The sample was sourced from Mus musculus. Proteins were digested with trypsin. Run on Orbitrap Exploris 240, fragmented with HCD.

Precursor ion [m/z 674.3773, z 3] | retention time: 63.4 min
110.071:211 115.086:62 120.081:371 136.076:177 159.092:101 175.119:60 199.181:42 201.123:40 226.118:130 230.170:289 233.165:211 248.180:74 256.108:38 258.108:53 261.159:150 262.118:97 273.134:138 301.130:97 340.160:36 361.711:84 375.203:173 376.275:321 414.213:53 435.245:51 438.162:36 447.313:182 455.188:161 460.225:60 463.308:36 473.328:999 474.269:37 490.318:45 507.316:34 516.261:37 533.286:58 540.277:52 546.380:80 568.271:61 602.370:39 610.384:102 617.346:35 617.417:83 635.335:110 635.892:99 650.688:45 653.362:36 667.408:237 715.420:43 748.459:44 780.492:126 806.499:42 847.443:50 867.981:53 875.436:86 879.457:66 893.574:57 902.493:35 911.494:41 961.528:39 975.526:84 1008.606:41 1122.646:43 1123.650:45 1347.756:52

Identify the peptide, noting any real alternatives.
  LFNWIPQNDLLGHPK[TMT6plex]	99%

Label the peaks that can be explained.
mz,ion
473.328,y2
120.081,immonium F
376.275,y1
230.170,intact tag
667.408,y4
110.071,immonium H
233.165,a2
375.203,b3
455.188,PQND internal
261.159,b2
273.134,NW-CO internal
226.118,PQ internal
780.492,y5
610.384,y3
159.092,immonium W
301.130,NW internal
262.118,FN internal
568.271,PQNDL internal
893.574,y6
414.213,NWI internal
1347.756,y10
1123.650,y8 iso1
1122.646,y8
1008.606,y7
340.160,PQN internal
617.346,y9-NH3++

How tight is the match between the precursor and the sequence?
Taking 674.3772 as the calculated m/z, the error equals +0.2 ppm.

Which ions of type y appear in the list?
y1, y2, y3, y4, y5, y6, y7, y8 and y10.